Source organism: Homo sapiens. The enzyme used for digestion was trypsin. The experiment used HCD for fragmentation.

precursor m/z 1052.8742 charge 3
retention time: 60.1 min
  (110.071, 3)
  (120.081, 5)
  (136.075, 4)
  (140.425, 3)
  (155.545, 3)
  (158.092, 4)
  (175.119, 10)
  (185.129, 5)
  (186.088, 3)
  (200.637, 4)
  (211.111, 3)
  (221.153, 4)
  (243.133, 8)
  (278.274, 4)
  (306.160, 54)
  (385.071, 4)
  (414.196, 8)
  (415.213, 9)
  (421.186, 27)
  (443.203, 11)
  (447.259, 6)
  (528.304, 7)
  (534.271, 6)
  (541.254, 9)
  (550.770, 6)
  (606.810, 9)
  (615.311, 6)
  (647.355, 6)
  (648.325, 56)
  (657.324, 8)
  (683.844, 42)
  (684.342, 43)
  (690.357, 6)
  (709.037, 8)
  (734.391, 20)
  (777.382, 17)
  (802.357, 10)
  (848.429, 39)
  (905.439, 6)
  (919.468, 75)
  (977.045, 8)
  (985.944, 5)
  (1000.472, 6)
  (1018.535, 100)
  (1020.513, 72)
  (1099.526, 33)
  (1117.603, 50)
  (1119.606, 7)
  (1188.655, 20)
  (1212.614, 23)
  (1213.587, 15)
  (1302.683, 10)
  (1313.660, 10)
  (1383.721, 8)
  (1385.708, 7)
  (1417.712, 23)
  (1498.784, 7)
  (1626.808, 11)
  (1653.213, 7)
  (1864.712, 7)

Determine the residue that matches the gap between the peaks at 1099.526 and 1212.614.
The peaks are 113.088 apart, matching leucine or isoleucine (L/I) with residue mass 113.084.

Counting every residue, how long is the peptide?
Number of residues: 29.

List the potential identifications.
AAYHPDFPTVLTALEIDNAVVANSLIDMR (99%)

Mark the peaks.
175.119 -> y1, 306.160 -> y2, 421.186 -> y3, 534.271 -> y4, 647.355 -> y5, 734.391 -> y6, 848.429 -> y7, 919.468 -> y8, 1018.535 -> y9, 1117.603 -> y10, 1188.655 -> y11, 1302.683 -> y12, 1417.712 -> y13, 443.203 -> b4, 802.357 -> b7, 1099.526 -> b10, 1212.614 -> b11, 606.810 -> b11++, 1313.660 -> b12, 657.324 -> b12++, 1626.808 -> b15, 1020.513 -> b19++, 158.092 -> y1-NH3, 1498.784 -> y27-H2O++, 541.254 -> b10-H2O++, 648.325 -> b12-H2O++, 683.844 -> b13-H2O++, 415.213 -> a4, 185.129 -> internal AL, 186.088 -> internal NA, 243.133 -> internal LE, 414.196 -> internal IDNA, 110.071 -> immonium H, 120.081 -> immonium F, 136.075 -> immonium Y, 684.342 -> b13-H2O++ 13C

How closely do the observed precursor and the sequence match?
That is an error of +1.5 ppm, since the calculated m/z is 1052.8727.

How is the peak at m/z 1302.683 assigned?
The ion y12 gives the peak at m/z 1302.683; it corresponds to the last 12 residues (NAVVANSLIDMR), charge 1+.